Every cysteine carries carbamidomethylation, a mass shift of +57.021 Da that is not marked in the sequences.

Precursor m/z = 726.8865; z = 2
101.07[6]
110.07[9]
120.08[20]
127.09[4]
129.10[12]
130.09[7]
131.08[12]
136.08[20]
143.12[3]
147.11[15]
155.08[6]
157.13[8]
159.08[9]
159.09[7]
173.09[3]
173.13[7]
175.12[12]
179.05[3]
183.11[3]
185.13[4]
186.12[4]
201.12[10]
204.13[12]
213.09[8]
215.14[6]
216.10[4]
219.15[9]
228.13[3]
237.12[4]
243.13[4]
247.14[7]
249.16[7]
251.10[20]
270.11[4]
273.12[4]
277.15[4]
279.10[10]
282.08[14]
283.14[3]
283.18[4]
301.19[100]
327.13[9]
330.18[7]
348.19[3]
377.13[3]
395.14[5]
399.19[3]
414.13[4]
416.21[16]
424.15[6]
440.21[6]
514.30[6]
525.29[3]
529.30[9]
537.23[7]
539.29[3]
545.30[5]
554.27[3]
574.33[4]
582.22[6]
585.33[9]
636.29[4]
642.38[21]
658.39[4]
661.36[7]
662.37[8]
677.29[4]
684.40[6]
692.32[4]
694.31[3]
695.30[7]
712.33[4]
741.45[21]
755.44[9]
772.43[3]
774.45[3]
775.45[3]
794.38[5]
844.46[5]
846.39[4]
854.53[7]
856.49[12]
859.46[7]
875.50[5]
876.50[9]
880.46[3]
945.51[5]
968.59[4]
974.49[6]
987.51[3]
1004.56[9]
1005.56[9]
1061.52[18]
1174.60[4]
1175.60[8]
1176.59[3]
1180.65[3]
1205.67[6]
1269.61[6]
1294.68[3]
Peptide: SAGGPDNLVLLDPGK, 0.99
Theoretical neutral mass: 1451.7620 Da; Share of listed intensity explained: 39%; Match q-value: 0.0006; Protein's organism: Mus musculus; Precursor neutral mass: 1451.758 Da; Specificity: one end was not made by the enzyme; Order taken from the database: S1-A2, P5-N7
Annotation: 301.19 -> y3; 642.38 -> y6; 741.45 -> y7; 416.21 -> y4; 147.11 -> y1; 131.08 -> a2; 204.13 -> y2; 129.10 -> y1-H2O; 529.30 -> y5; 159.08 -> b2; 327.13 -> int PDN; 854.53 -> y8; 130.09 -> y1-NH3; 695.30 -> b8-NH3; 582.22 -> b7-NH3; 440.21 -> int PDNL; 270.11 -> int GPD; 283.18 -> y3-H2O; 273.12 -> b4; 712.33 -> b8; 216.10 -> b3; 186.12 -> y2-H2O; 283.14 -> int AGGP; 399.19 -> y4-NH3; 1180.65 -> y11; 694.31 -> b8-H2O

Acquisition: Species sampled: Mus musculus. The sample: genotype: wild type. The peptides result from digestion with trypsin. Mass spectrometer: Q Exactive Plus. Fragmentation method: HCD.